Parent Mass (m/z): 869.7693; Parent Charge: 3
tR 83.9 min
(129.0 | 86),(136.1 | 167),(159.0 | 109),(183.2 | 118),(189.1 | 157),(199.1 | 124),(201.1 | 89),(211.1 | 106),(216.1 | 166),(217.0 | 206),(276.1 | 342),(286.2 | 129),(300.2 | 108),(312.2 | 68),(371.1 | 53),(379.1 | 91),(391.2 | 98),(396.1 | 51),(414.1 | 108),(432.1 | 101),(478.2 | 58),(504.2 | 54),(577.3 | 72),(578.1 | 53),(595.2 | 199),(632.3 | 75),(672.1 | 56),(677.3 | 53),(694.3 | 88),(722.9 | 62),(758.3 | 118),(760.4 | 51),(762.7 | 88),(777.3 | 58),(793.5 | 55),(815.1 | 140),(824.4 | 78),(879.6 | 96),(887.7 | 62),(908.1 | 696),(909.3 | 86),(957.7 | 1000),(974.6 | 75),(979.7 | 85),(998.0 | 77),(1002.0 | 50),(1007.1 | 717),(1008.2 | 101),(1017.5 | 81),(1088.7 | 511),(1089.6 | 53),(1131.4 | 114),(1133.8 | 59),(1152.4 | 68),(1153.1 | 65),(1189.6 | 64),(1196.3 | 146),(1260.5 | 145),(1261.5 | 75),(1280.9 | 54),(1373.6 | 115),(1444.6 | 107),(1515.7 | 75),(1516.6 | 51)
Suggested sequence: DTSQYVVGELAALENEQKQIDTR
ID confidence: 0.99
Mods: none
Calculated mass: 2606.2824 Da
Cleavages seen: 19 of 22
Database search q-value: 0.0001
Taxon: Mus musculus
Peak assignments: [(957.7, "y17++"), (1007.1, "y18++"), (908.1, "y16++"), (1088.7, "y19++"), (276.1, "y2"), (217.0, "b2"), (595.2, "b5"), (136.1, "imm(Y)"), (189.1, "a2"), (1196.3, "y21++"), (1260.5, "y10"), (815.1, "y14++"), (199.1, "b2-H2O"), (758.3, "y13++"), (1373.6, "y11"), (1131.4, "y9"), (414.1, "b4-H2O"), (1444.6, "y12"), (432.1, "b4"), (391.2, "y3"), (879.6, "y15++"), (694.3, "b6"), (979.7, "b18-H2O++"), (1017.5, "y8"), (998.0, "y18-H2O++"), (632.3, "y5"), (1261.5, "y10 M+1"), (1515.7, "y13"), (577.3, "b5-H2O"), (1153.1, "y20++"), (722.9, "y12++"), (504.2, "y4"), (677.3, "b6-NH3"), (1516.6, "y13 M+1"), (760.4, "y6")]

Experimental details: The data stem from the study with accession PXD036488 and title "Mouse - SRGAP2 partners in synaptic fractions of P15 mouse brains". The sample was sourced from Mus musculus. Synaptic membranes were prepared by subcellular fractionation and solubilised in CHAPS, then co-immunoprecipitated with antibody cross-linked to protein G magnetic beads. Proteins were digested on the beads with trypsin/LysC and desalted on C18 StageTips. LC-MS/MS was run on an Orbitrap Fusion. Experimental condition: strain: Swiss; material: brain synaptic membrane fraction; time: postnatal day 15; extract: co-immunoprecipitation, on-bead tryptic digest. Proteins were subjected to digestion with trypsin. Note that the data were acquired on Orbitrap Fusion with HCD fragmentation. Fragment m/z values are accurate only to about 0.5.